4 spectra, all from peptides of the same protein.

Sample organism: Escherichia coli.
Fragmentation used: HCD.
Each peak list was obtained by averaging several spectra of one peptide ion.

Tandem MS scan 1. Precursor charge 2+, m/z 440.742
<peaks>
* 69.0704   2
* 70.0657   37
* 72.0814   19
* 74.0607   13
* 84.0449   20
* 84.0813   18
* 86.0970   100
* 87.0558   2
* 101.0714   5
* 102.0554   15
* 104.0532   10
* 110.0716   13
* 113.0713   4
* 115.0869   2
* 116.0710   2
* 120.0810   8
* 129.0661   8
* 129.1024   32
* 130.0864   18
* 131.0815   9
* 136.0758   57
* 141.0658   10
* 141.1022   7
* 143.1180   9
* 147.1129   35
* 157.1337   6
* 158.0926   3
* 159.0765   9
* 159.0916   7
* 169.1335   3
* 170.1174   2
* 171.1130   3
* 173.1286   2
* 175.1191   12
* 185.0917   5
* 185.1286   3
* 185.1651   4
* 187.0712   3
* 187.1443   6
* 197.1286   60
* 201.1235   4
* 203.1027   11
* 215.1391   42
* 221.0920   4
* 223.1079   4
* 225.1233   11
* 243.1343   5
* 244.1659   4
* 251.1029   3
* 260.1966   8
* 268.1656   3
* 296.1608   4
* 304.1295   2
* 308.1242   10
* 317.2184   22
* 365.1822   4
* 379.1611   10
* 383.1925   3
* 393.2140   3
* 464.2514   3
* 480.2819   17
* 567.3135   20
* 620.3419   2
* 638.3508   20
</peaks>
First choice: ELASYGIK
Posterior probability: 0.99
Fragment ions:
immonium E-H2O	84.04
immonium K-NH3	84.08
immonium L/I	86.10
a1	102.06
y1-H2O	129.10
y1-NH3	130.09
int. AS-CO	131.08
immonium Y	136.08
int. AS-H2O	141.07
int. GI-CO	143.12
y1	147.11
int. LA-CO	157.13
int. AS	159.08
int. GI	171.11
int. LA	185.13
a2	215.14
int. YG	221.09
int. SY-CO	223.11
b2-H2O	225.12
b2	243.13
int. SY	251.10
y2	260.20
b3-H2O	296.16
int. SYG	308.12
y3	317.22
int. ASYG	379.16
b4-H2O	383.19
y4	480.28
y5	567.31
y6-H2O	620.34
y6	638.35

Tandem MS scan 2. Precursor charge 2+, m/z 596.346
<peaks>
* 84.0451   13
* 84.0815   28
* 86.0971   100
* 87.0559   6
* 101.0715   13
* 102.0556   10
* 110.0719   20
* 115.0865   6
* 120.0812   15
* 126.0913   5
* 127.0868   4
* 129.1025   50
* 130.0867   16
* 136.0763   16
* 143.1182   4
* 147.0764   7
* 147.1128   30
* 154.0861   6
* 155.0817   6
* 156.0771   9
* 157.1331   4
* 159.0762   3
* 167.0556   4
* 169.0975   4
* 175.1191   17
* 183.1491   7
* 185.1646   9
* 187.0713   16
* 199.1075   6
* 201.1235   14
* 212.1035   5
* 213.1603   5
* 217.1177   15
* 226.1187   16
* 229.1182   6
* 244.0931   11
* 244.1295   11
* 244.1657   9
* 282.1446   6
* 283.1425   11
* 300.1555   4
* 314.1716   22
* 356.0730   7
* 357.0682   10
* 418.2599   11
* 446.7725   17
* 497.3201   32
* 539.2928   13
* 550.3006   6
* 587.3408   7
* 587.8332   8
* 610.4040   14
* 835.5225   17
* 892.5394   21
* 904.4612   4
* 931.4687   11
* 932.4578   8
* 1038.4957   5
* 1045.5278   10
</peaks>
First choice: EGIGPQLPRPK
Posterior probability: 0.99
Fragment ions:
immonium E-H2O	84.05
immonium K-NH3	84.08
immonium L/I	86.10
immonium Q	101.07
a1	102.06
int. GP-CO	127.09
y1-H2O	129.10
y1-NH3	130.09
y1	147.11
int. GP	155.08
a2	159.08
b2	187.07
int. PQ	226.12
y2	244.17
b3-H2O	282.14
int. GPQ	283.14
b3	300.16
y7++	418.26
y8++	446.77
y4	497.32
precursor-H2O++	587.34
precursor-NH3++	587.83
y5	610.40
y7	835.52
y8	892.54

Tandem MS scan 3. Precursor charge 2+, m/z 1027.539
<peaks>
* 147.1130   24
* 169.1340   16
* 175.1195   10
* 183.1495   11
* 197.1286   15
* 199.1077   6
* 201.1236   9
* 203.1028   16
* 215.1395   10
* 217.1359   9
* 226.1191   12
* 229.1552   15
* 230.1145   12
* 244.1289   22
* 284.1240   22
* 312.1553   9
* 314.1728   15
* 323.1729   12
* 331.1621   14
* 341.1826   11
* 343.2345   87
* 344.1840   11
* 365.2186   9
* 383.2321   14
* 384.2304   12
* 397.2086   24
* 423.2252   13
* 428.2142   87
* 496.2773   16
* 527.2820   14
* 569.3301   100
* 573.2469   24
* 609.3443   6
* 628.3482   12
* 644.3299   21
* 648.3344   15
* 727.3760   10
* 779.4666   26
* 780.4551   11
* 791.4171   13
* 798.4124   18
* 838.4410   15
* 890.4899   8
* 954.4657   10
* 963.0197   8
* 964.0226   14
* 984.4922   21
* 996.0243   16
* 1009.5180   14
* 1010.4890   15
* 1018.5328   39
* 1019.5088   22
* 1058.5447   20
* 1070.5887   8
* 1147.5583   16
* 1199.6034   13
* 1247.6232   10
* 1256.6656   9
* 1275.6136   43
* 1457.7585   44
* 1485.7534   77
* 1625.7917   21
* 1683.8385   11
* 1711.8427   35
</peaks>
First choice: EREQLAAWYQPIPEPVK
Posterior probability: 0.99
Fragment ions:
y1	147.11
int. PV-CO	169.13
int. PV	197.13
int. QP	226.12
y2-NH3	229.16
y3	343.23
int. QLAA	384.23
int. PEPV	423.23
y9-NH3++	527.28
y5	569.33
b6	727.38
y7	779.47
b7	798.41
y16++	963.02
b8	984.49
precursor-H2O++	1018.53
y9	1070.59
b9	1147.56
a10	1247.62
y10	1256.67
b10	1275.61
a12	1457.76
b12	1485.75
a14	1683.84
b14	1711.84

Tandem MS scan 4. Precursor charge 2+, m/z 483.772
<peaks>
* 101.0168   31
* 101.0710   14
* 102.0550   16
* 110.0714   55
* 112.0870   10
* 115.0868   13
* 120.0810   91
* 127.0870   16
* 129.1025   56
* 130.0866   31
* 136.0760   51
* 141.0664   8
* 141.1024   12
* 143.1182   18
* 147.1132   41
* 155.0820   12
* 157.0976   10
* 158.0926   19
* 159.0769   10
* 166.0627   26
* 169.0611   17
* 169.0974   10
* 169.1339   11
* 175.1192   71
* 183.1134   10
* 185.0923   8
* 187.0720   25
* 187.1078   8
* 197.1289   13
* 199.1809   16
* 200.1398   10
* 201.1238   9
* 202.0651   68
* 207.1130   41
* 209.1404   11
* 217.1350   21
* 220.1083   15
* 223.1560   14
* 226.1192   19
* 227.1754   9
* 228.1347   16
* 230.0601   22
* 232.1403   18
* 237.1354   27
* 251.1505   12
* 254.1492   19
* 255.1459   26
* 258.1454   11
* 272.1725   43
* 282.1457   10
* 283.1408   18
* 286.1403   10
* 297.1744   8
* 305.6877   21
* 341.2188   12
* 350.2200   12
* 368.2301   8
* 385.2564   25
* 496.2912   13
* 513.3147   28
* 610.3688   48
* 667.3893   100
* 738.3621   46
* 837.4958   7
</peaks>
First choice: EGIGPQLPR
Posterior probability: 0.99
Fragment ions:
immonium Q	101.07
a1	102.06
immonium R-NH3	112.09
y1-NH3	158.09
a2	159.08
b2-H2O	169.06
y1	175.12
b2	187.07
int. GIG	228.13
y2-NH3	255.15
y2	272.17
b3-H2O	282.15
int. GPQ	283.14
y5-NH3++	297.17
y5++	305.69
y3-NH3	368.23
y3	385.26
y4-NH3	496.29
y4	513.31
y5	610.37
y6	667.39
y8	837.50

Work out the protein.
DNA translocase FtsK (ftsK, P46889).

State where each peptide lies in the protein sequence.
EREQLAAWYQPIPEPVK (506-522), EGIGPQLPR (587-595), EGIGPQLPRPK (587-597), ELASYGIK (606-613).

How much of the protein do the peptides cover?
They cover 36 of 1329 residues (3%).